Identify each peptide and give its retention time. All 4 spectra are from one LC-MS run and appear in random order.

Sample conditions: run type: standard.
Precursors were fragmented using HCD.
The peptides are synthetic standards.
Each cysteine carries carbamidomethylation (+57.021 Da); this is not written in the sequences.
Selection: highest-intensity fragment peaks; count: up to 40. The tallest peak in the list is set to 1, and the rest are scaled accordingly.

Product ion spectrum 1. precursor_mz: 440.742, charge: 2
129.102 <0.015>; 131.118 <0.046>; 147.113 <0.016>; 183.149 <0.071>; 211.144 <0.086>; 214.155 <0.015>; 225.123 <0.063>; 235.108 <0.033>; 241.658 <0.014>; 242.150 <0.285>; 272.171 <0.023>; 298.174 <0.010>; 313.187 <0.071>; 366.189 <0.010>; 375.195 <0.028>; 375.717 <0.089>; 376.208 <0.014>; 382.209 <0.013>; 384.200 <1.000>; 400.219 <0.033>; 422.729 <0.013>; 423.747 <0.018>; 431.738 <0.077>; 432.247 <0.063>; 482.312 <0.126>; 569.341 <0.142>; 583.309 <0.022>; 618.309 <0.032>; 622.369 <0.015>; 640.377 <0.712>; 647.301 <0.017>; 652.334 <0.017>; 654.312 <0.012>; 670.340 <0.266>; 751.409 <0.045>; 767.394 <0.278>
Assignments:
129.102,y(1)-H2O
147.113,y(1)
183.149,a(2)
211.144,b(2)
298.174,b(3)
375.195,y(7)-H2O 2+
384.200,y(7) 2+
431.738,p-H2O 2+
583.309,y(5)
652.334,y(6)-H2O
670.340,y(6)
767.394,y(7)
Call: LPSTFTSK (prob. 0.95)
Probably co-isolated: IQASPLPR, charge 2, m/z 441.26; its peaks: b(2) 242.150, y(2) 272.171, b(3) 313.187, b(4) 400.219, y(4) 482.312, y(5) 569.341, y(6) 640.377
Recorded at 24.6 min

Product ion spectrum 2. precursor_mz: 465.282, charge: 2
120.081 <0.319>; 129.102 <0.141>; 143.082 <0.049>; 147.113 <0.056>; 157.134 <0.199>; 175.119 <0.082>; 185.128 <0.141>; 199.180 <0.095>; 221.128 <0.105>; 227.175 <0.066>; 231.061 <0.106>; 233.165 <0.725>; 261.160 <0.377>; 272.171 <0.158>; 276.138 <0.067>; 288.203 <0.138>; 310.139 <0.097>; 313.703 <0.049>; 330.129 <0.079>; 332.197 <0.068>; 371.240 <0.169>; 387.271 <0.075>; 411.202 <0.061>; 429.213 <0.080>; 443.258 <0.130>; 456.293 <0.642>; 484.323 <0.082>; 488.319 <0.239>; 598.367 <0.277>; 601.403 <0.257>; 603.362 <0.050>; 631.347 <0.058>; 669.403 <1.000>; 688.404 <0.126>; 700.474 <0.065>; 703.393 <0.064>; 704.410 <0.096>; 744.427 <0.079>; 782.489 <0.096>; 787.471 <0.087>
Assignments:
120.081,imm F
157.134,int. LA-CO
175.119,y(1)
185.128,int. LA
233.165,a(2)
261.160,b(2)
272.171,y(2)
332.197,b(3)
371.240,y(3)
429.213,b(4)-NH3
484.323,y(4)
598.367,y(5)
669.403,y(6)
782.489,y(7)
Call: FLANLVPR (prob. 0.99)
Probably co-isolated: DDVLTVIR, charge 2, m/z 465.77; its peaks: b(2) 231.061, y(2) 288.203, b(3) 330.129, y(3) 387.271, y(4) 488.319, y(5) 601.403, y(6) 700.474
Recorded at 40.2 min

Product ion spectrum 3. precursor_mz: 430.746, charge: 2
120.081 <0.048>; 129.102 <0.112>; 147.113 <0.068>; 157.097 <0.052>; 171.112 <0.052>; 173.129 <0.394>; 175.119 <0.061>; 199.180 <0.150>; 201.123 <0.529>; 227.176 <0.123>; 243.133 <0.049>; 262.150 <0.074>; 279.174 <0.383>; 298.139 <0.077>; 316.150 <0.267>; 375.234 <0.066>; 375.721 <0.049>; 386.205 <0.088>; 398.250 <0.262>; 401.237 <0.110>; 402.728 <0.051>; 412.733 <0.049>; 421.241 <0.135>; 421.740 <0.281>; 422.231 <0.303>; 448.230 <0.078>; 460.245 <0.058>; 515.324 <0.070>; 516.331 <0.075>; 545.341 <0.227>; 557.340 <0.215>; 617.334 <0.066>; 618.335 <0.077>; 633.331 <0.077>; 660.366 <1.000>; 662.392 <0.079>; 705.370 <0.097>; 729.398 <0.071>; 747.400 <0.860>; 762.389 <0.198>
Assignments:
171.112,int. LG
173.129,a(2)
175.119,y(1)
201.123,b(2)
262.150,y(2)
298.139,b(3)-H2O
316.150,b(3)
375.234,y(3)
421.740,p-H2O 2+
422.231,p-NH3 2+
545.341,y(5)
660.366,y(6)
747.400,y(7)
Call: ISDLGLSR (prob. 0.99)
Recorded at 28.7 min

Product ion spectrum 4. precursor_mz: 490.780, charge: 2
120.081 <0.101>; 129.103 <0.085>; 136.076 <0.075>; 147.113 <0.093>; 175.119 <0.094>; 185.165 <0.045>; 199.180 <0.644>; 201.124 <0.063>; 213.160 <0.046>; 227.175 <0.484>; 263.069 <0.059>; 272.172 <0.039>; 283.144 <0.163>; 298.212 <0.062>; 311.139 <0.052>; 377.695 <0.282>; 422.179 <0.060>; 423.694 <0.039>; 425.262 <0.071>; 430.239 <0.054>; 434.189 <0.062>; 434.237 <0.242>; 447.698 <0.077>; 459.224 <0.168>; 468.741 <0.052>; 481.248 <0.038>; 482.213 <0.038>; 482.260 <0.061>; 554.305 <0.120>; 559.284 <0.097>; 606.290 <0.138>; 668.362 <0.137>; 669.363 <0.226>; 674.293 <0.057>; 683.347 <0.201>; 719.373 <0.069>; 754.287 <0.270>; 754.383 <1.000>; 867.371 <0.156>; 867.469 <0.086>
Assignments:
175.119,y(1)
199.180,a(2)
227.175,b(2)
298.212,b(3)
377.695,y(6) 2+
425.262,y(3)
434.237,y(7) 2+
554.305,y(4)
683.347,y(5)
754.383,y(6)
867.469,y(7)
Call: LLAEELHR (prob. 0.99)
Recorded at 24.9 min